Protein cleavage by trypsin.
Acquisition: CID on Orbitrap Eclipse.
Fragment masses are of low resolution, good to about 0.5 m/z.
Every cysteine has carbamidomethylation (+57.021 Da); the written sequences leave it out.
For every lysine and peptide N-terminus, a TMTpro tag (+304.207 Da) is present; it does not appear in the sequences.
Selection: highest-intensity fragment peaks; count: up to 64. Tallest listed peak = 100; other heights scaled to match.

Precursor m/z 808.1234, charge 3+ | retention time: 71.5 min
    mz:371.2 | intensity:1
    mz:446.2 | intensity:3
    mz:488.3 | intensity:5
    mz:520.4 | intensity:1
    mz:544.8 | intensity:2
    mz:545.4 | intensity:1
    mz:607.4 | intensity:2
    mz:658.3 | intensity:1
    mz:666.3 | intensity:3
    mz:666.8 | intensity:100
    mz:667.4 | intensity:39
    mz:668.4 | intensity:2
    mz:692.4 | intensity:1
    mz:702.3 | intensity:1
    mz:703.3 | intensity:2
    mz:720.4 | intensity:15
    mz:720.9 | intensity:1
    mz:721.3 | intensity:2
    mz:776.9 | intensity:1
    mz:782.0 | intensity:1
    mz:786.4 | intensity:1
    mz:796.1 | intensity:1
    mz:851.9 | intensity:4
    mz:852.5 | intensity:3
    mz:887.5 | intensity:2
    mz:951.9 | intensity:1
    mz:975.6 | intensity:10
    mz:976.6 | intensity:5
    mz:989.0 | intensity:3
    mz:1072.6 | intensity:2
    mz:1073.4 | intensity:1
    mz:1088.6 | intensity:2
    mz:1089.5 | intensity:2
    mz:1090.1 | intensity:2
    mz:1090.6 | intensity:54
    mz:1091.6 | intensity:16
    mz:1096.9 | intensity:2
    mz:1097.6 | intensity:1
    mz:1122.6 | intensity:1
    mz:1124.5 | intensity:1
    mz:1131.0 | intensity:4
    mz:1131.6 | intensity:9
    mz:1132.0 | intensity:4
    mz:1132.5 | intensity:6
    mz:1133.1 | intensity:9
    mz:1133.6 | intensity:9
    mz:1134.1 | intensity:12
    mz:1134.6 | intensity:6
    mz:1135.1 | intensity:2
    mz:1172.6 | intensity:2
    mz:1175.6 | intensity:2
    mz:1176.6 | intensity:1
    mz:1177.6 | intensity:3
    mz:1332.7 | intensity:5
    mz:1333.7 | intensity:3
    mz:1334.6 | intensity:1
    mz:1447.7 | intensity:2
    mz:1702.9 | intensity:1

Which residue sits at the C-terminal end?
Arginine, symbol R.

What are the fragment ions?
y4 = 446.2, y6 = 975.6, y7++ = 544.8, y9 = 1332.7, y9++ = 666.8, y13++ = 851.9, b2 = 520.4, b3 = 607.4, b4 = 720.4, b8 = 1090.6, b13++ = 989.0, y6 iso1 = 976.6, b8 iso1 = 1091.6, y9 iso1 = 1333.7

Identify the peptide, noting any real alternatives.
NTSLPGTDPFLPKPSSR
Match confidence: very strong

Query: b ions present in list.
b2, b3, b4, b8 and b13.

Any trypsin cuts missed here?
There are none.